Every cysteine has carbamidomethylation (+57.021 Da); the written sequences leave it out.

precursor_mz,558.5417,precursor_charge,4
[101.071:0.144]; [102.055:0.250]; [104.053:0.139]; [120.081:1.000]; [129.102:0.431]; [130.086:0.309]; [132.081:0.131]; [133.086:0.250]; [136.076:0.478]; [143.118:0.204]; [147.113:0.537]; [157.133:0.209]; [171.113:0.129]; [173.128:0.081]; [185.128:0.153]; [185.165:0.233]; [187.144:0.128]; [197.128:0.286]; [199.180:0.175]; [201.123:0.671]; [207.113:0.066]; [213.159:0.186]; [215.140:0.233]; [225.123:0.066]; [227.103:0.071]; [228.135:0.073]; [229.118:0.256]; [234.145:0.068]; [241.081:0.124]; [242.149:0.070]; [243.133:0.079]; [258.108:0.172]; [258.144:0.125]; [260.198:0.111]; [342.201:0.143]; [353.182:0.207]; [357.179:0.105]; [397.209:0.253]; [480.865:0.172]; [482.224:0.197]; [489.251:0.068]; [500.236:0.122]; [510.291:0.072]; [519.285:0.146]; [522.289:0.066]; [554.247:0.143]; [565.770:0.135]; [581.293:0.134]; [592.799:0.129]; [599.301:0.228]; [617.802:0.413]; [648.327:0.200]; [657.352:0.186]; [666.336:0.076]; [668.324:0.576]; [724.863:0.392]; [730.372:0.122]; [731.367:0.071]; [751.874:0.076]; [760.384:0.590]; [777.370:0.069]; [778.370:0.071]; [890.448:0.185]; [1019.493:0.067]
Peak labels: 147.113 = y1 +K, 519.285 = y4 +SRE, 648.327 = y5 +E, 777.370 = y6 +E, 890.448 = y7 +L, 1019.493 = y8 +E, 617.802 = y10++ +SQ, 668.324 = y11++ +T, 724.863 = y12++ +L, 760.384 = y13++ +A, 243.133 = b2 +EL, 500.236 = b4 +QE, 599.301 = b5 +V, 129.102 = y1-H2O, 130.086 = y1-NH3, 258.144 = y2-H2O, 565.770 = y9-NH3++, 751.874 = y13-NH3++, 225.123 = b2-H2O, 353.182 = b3-H2O, 482.224 = b4-H2O, 581.293 = b5-H2O, 102.055 = a1, 215.140 = a2, 157.133 = int. IA-CO, 185.128 = int. IA, 185.165 = int. VI-CO, 201.123 = int. EV-CO, 213.159 = int. VI, 229.118 = int. EV, 242.149 = int. LQ, 258.108 = int. QE, 342.201 = int. EVI, 101.071 = imm. Q
Sequence: ELQEVIALTSQELEESREK (99%)
Chemical formula: C94H159N25O37; Theoretical neutral mass: 2230.1329 Da; Precursor mass error: +2.2 ppm; Explained intensity: 61%; Backbone bonds with an ion: 13 of 18; Organism: Homo sapiens; Measured neutral mass: 2230.138 Da

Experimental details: Species of origin: Homo sapiens. Recorded for this sample: material: colorectal tissue, microdissected cells (FFPE); clinical group: cancer. Enzymatic digestion was performed using trypsin. Method used for fragmentation: HCD.